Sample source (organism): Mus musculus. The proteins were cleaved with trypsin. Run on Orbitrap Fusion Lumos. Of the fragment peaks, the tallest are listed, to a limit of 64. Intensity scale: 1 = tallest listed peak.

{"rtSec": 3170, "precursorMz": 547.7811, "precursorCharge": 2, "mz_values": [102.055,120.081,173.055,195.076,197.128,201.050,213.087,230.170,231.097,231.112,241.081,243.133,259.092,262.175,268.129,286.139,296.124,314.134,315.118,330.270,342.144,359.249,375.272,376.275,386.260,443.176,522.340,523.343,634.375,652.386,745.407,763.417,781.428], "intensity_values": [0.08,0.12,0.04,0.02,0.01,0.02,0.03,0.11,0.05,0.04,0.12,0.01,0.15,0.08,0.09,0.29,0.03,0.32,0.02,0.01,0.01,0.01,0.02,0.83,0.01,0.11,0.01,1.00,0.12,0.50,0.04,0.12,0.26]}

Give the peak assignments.
376.275 y1 | 523.343 y2 | 652.386 y3 | 781.428 y4 | 314.134 b3 | 443.176 b4 | 359.249 y1-NH3 | 634.375 y3-H2O | 763.417 y4-H2O | 296.124 b3-H2O | 286.139 a3 | 213.087 int PD | 231.097 int EE-CO | 241.081 int EE-H2O | 259.092 int EE | 102.055 imm. E | 120.081 imm. F | 230.170 tag ion

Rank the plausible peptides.
TPDEEFK(tmt), probability 95%

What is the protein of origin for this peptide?
Collagen alpha-1(XII) chain (Col12a1, Q60847), residues 1602 to 1608.